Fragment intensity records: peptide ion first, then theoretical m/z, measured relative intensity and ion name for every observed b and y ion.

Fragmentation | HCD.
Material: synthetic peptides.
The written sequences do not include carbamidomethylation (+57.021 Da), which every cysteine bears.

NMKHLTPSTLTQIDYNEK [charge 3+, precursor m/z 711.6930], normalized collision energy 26
147.113 = 111 <y1>
363.192 = 111 <b6^2+>
390.198 = 166 <y3>
455.234 = 111 <b8^2+>
505.758 = 444 <b9^2+>
562.300 = 500 <b10^2+>
612.824 = 333 <b11^2+>
624.329 = 222 <b5>
668.289 = 611 <y5>
676.853 = 389 <b12^2+>
704.851 = 666 <y12^2+>
725.376 = 666 <b6>
733.395 = 166 <b13^2+>
755.375 = 111 <y13^2+>
781.373 = 833 <y6>
790.909 = 111 <b14^2+>
909.431 = 611 <y7>
1010.479 = 999 <y8>
1123.593 = 278 <b10>
1224.611 = 111 <y10>

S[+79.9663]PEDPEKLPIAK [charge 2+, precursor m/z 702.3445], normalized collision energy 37
147.113 = 310 <y1>
218.150 = 609 <y2>
265.058 = 60 <b2>
331.234 = 90 <y3>
394.101 = 50 <b3>
428.287 = 999 <y4>
448.284 = 190 <y8^2+>
505.798 = 80 <y9^2+>
509.128 = 20 <b4>
541.371 = 210 <y5>
570.319 = 10 <y10^2+>
618.845 = 130 <y11^2+>
669.466 = 130 <y6>
798.508 = 70 <y7>
895.561 = 509 <y8>
976.402 = 10 <b8>
1010.588 = 210 <y9>
1139.631 = 30 <y10>

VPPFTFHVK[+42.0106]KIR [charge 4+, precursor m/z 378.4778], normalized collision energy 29
175.119 = 150 <y1>
197.128 = 90 <b2>
274.848 = 30 <y6^3+>
288.203 = 100 <y2>
293.705 = 50 <y4^2+>
343.240 = 150 <y5^2+>
406.577 = 30 <y9^3+>
411.769 = 529 <y6^2+>
416.298 = 150 <y3>
438.928 = 749 <y10^3+>
471.278 = 170 <y11^3+>
485.303 = 260 <y7^2+>
535.827 = 639 <y8^2+>
586.404 = 470 <y4>
609.361 = 999 <y9^2+>
657.888 = 430 <y10^2+>
685.472 = 420 <y5>
822.531 = 230 <y6>
969.599 = 100 <y7>
1070.647 = 70 <y8>
1217.715 = 20 <y9>

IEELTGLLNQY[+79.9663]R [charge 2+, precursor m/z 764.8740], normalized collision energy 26
175.119 = 100 <y1>
243.134 = 509 <b2>
372.177 = 629 <b3>
418.149 = 120 <y2>
485.261 = 200 <b4>
522.747 = 110 <y8^2+>
546.207 = 150 <y3>
579.289 = 70 <y9^2+>
586.308 = 100 <b5>
643.330 = 170 <b6>
643.811 = 140 <y10^2+>
660.250 = 599 <y4>
708.332 = 30 <y11^2+>
756.414 = 210 <b7>
773.334 = 749 <y5>
869.498 = 80 <b8>
886.418 = 210 <y6>
943.440 = 999 <y7>
1044.487 = 959 <y8>
1157.571 = 320 <y9>
1286.614 = 270 <y10>

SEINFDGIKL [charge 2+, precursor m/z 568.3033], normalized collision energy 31
132.102 = 50 <y1>
217.082 = 999 <b2>
260.197 = 549 <y2>
330.166 = 60 <b3>
373.281 = 40 <y3>
430.302 = 180 <y4>
545.329 = 140 <y5>
692.398 = 250 <y6>
806.441 = 699 <y7>
919.525 = 639 <y8>

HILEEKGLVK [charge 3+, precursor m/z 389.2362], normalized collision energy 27
147.113 = 999 <y1>
246.181 = 360 <y2>
251.150 = 869 <b2>
272.694 = 160 <y5^2+>
337.216 = 180 <y6^2+>
364.234 = 320 <b3>
404.222 = 210 <b7^2+>
416.287 = 949 <y4>
458.279 = 240 <y8^2+>
460.764 = 450 <b8^2+>
493.277 = 559 <b4>
514.821 = 160 <y9^2+>
544.382 = 310 <y5>
622.320 = 310 <b5>
802.467 = 200 <y7>
807.436 = 130 <b7>

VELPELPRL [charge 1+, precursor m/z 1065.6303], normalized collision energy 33
229.118 = 170 <b2>
342.202 = 90 <b3>
385.256 = 280 <y3>
498.340 = 480 <y4>
568.298 = 180 <b5>
681.382 = 190 <b6>
724.435 = 280 <y6>
837.519 = 999 <y7>
934.536 = 80 <b8>

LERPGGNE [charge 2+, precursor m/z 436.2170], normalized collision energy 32
148.060 = 639 <y1>
243.134 = 260 <b2>
262.103 = 110 <y2>
362.690 = 40 <b7^2+>
399.235 = 729 <b3>
473.199 = 290 <y5>
553.309 = 120 <b5>
610.331 = 559 <b6>
629.300 = 799 <y6>
724.374 = 939 <b7>
758.343 = 999 <y7>

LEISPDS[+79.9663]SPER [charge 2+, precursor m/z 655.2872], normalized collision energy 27
175.119 = 50 <y1>
243.134 = 999 <b2>
356.218 = 170 <b3>
401.214 = 150 <y3>
434.166 = 529 <y7^2+>
443.250 = 160 <b4>
477.682 = 180 <y8^2+>
534.224 = 60 <y9^2+>
770.272 = 60 <y6>
867.324 = 849 <y7>
954.356 = 669 <y8>
1067.441 = 529 <y9>
1196.483 = 30 <y10>

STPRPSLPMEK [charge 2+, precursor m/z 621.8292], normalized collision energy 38
147.113 = 509 <y1>
189.087 = 130 <b2>
276.155 = 260 <y2>
286.140 = 40 <b3>
370.208 = 40 <b7^2+>
407.196 = 80 <y3>
418.735 = 100 <b8^2+>
442.241 = 150 <b4>
504.249 = 330 <y4>
527.789 = 90 <y9^2+>
539.294 = 110 <b5>
626.326 = 140 <b6>
704.365 = 40 <y6>
739.410 = 999 <b7>
801.417 = 120 <y7>
967.503 = 290 <b9>
1054.571 = 210 <y9>
1096.546 = 190 <b10>